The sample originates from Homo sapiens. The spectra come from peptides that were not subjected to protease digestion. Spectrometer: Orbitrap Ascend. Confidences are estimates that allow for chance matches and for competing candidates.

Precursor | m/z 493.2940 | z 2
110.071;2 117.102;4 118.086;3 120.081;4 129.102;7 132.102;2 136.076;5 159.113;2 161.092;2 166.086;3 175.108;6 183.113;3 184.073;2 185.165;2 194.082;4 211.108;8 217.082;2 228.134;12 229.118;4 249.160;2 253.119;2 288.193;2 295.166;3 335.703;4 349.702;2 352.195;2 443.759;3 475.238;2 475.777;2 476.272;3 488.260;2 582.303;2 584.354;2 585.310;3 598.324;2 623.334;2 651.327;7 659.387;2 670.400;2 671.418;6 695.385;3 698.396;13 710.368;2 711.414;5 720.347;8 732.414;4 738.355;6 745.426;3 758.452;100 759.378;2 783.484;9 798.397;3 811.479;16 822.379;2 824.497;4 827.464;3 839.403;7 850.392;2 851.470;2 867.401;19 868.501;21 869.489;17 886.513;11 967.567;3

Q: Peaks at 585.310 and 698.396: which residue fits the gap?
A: The observed gap, 113.086, agrees with the residue mass of leucine or isoleucine (L/I), 113.084.

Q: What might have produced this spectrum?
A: VQSNRILGV
Certainty: confident

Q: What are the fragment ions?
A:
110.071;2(none) 117.102;4(none) 118.086;3(y1+) 120.081;4(none) 129.102;7(none) 132.102;2(none) 136.076;5(none) 159.113;2(none) 161.092;2(none) 166.086;3(none) 175.108;6(y2+) 183.113;3(none) 184.073;2(none) 185.165;2(none) 194.082;4(none) 211.108;8(b2-NH3+) 217.082;2(none) 228.134;12(b2+) 229.118;4(none) 249.160;2(none) 253.119;2(none) 288.193;2(y3+) 295.166;3(none) 335.703;4(none) 349.702;2(b6++) 352.195;2(none) 443.759;3(y8++) 475.238;2(none) 475.777;2(none) 476.272;3(none) 488.260;2(none) 582.303;2(none) 584.354;2(none) 585.310;3(b5+) 598.324;2(none) 623.334;2(none) 651.327;7(none) 659.387;2(none) 670.400;2(a6+) 671.418;6(y6+) 695.385;3(none) 698.396;13(b6+) 710.368;2(none) 711.414;5(none) 720.347;8(none) 732.414;4(none) 738.355;6(none) 745.426;3(none) 758.452;100(y7+) 759.378;2(none) 783.484;9(a7+) 798.397;3(none) 811.479;16(b7+) 822.379;2(none) 824.497;4(none) 827.464;3(none) 839.403;7(none) 850.392;2(none) 851.470;2(b8-NH3+) 867.401;19(none) 868.501;21(b8+) 869.489;17(y8-NH3+) 886.513;11(y8+) 967.567;3(none)

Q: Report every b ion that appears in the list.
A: b2, b5, b6, b7 and b8.

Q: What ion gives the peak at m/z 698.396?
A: m/z 698.396 is due to b6+, that is, the first 6 residues (VQSNRI), charge 1+.